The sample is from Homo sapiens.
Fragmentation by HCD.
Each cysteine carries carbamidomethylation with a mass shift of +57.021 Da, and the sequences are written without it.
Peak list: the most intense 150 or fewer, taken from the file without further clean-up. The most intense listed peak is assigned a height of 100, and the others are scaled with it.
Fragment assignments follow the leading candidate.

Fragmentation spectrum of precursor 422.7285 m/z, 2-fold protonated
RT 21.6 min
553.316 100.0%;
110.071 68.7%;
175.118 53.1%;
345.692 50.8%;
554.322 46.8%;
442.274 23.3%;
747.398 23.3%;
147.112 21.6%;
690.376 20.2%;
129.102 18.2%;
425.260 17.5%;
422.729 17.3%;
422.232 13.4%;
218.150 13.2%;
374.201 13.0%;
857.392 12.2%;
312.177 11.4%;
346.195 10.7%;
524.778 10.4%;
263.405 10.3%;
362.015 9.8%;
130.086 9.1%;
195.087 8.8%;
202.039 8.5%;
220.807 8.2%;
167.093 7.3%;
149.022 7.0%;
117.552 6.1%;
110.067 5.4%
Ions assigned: y1 +R at 175.118, y2 +H at 312.177, y3 +L at 425.260, y4 +Q at 553.316, y5 +H at 690.376, y5^2 at 345.692, y6 +G at 747.398, y6^2 at 374.201, p^2 at 422.729, GH-CO internal at 167.093, GH internal at 195.087, immonium H at 110.071, y5^2 isotope at 346.195, y4 isotope at 554.322
Candidates, best first: {"PGHQLHR": "99%"}
Calculated monoisotopic mass: 843.4464 Da; Mass error: -4.6 ppm; Share of listed intensity explained: 72%; Bond coverage: 6 of 6; Source protein: Alpha-2-HS-glycoprotein (AHSG, P02765); Residues: 305-311; Protein's organism: Homo sapiens; Precursor neutral mass: 843.442 Da; Order not shown by the fragments: none